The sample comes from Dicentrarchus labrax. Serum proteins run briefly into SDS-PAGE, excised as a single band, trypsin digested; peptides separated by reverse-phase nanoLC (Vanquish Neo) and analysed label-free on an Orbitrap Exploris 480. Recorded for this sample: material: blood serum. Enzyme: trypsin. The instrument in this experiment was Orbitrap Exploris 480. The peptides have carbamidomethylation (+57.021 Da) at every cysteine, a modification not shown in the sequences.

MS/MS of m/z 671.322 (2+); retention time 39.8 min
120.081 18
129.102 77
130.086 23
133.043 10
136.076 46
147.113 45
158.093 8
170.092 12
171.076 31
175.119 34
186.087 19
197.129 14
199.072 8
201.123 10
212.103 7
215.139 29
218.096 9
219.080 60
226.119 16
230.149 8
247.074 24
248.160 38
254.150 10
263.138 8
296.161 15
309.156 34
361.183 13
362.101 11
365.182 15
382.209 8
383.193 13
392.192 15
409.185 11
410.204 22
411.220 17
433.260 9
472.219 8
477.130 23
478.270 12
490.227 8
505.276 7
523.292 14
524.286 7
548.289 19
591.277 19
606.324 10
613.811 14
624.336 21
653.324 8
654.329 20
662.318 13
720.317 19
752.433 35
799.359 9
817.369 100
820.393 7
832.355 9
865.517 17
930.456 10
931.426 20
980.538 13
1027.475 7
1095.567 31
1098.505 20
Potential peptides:
#1 N[Deamidated]MDDIKNVYTK (confidence 0.99)
Explained intensity: 48%
Cleavages seen: 10 of 10
Fragment annotation: 129.102 = y1-H2O; 130.086 = y1-NH3; 136.076 = immonium Y; 147.113 = y1; 219.080 = a2; 230.149 = y2-H2O; 247.074 = b2; 248.160 = y2; 263.138 = internal VY; 362.101 = b3; 411.220 = y3; 433.260 = y7 2+; 477.130 = b4; 505.276 = internal KNVY; 548.289 = y9 2+; 606.324 = y5-H2O; 613.811 = y10 2+; 624.336 = y5; 662.318 = precursor-H2O 2+; 752.433 = y6; 832.355 = b7; 865.517 = y7; 931.426 = b8; 980.538 = y8; 1095.567 = y9